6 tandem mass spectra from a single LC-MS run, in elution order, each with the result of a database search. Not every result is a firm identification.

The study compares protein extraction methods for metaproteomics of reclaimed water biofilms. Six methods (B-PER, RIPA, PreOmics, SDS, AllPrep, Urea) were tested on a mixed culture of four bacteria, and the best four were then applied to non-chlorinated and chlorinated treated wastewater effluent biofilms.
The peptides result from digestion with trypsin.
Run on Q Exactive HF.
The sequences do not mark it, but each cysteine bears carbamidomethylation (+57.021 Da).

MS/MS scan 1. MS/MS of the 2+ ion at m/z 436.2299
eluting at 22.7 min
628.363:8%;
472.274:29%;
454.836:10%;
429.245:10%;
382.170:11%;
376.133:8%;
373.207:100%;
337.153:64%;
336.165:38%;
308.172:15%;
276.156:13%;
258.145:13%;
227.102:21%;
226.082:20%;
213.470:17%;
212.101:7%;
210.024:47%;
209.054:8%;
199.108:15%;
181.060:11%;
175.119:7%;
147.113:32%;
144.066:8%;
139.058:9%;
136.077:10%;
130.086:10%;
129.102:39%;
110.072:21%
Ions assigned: 373.207 y3, 129.102 y1-H2O, 147.113 y1, 472.274 y4, 226.082 b2-H2O, 258.145 y2-H2O, 276.156 y2, 382.170 b4-H2O, 130.086 y1-NH3, 628.363 y6
Best candidate: ENGVVPEK, probability 0.95
Elemental formula: C37H62N10O14
Protein match: Inducible ornithine decarboxylase (speF, P24169)
Observed mass: 870.445 Da
Order not shown by the fragments: E1-N2, G3-V4

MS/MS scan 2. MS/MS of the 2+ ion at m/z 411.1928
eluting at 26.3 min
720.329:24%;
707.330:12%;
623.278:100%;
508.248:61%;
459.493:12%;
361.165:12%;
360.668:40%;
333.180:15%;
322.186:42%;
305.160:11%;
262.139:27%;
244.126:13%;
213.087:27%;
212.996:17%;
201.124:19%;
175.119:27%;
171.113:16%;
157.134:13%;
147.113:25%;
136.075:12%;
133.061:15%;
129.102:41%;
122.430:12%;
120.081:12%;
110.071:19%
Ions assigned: 623.278 y5, 508.248 y4, 322.186 y2, 360.668 y6^2, 175.119 y1, 213.087 int PD, 720.329 y6, 171.113 a2, 120.081 F immonium, 305.160 y2-NH3
Best candidate: TPDGEFR, probability 0.90
Elemental formula: C35H52N10O13
Protein match: Putative septation protein SpoVG (spoVG, Q99WA5)
Observed mass: 820.371 Da
Order not shown by the fragments: G4-E5

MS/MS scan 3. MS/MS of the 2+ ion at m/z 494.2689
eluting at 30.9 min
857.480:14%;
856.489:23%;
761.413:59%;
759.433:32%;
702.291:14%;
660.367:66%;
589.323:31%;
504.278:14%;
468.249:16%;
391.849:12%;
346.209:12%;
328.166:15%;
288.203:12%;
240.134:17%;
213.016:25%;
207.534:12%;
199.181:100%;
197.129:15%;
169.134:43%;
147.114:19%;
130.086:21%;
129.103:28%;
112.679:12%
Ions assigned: 660.367 y7, 759.433 y8, 589.323 y6, 129.103 y1-H2O, 856.489 y9, 130.086 y1-NH3, 147.114 y1, 328.166 b3
Best candidate: MPVAGGNTIK, probability 0.95
Elemental formula: C42H74N12O13S
Observed mass: 986.523 Da
Order not shown by the fragments: G5-I9

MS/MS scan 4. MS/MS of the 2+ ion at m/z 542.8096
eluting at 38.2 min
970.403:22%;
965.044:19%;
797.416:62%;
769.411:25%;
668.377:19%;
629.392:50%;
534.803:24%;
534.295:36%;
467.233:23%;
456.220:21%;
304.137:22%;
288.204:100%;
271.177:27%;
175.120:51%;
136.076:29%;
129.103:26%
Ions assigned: 288.204 y2, 797.416 b7, 175.120 y1, 629.392 y5, 534.295 parent-NH3^2, 271.177 y2-NH3, 456.220 b4, 668.377 b6
Best candidate: RPSDVLEIR, probability 0.80
Observed mass: 1083.605 Da

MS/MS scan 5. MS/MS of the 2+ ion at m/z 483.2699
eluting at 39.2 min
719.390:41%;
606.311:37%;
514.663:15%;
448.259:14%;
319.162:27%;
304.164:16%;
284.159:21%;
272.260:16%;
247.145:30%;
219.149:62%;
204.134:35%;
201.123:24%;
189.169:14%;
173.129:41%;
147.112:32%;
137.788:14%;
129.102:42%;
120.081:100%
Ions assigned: 120.081 F immonium, 219.149 a2, 129.102 y1-H2O, 719.390 y7, 173.129 int IS-CO, 606.311 y6, 204.134 y2, 147.112 y1, 247.145 b2, 319.162 y3, 201.123 int IS
Best candidate: VFISTVDGK, probability 0.90
Elemental formula: C44H72N10O14
Protein match: Outer membrane protein assembly factor BamB (bamB, S7YH18)
Observed mass: 964.525 Da
Order not shown by the fragments: V1-F2, S4-V6

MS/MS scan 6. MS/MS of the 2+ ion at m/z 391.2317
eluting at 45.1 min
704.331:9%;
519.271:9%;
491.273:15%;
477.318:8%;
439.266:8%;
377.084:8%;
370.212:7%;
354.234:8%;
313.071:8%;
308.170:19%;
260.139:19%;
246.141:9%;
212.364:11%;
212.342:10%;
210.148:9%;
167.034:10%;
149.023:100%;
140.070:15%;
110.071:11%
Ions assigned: none made
Best candidate: unidentified
Observed mass: 780.449 Da